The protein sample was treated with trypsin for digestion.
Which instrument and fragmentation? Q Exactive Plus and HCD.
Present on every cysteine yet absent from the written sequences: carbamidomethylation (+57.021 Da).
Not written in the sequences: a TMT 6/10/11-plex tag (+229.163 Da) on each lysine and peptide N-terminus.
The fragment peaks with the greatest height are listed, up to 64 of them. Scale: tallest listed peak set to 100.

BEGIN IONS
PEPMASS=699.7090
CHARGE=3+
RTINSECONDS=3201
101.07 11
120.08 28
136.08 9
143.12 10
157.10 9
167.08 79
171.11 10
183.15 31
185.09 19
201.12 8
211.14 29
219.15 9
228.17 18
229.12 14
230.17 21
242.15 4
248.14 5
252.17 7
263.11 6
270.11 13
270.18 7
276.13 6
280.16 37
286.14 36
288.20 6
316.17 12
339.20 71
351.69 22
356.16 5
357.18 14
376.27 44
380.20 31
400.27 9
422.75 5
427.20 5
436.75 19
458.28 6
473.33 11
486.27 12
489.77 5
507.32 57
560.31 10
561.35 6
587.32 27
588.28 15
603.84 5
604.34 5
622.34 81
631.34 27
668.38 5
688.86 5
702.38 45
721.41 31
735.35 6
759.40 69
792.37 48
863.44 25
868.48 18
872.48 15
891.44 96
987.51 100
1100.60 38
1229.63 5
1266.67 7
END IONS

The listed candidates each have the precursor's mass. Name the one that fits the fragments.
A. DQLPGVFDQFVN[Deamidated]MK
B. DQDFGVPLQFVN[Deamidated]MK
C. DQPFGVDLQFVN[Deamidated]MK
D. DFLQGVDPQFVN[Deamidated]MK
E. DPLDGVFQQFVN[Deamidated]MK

DQDFGVPLQFVN[Deamidated]MK, choice B. b and y ions matched in the spectrum: 6 for A, 11 for B, 6 for C, 6 for D and 6 for E.

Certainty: firm, 99%
Assigned peaks: Q immonium (101.07); F immonium (120.08); cleaved tag (230.17); PLQ internal (339.20); y1 (376.27); PLQF internal (486.27); y2 (507.32); b3 (588.28); y8++ (603.84); y8++ 13C (604.34); y3 (622.34); y4 (721.41); b4 (735.35); b5 (792.37); a6 (863.44); y5 (868.48); b6 (891.44); b9 (1229.63)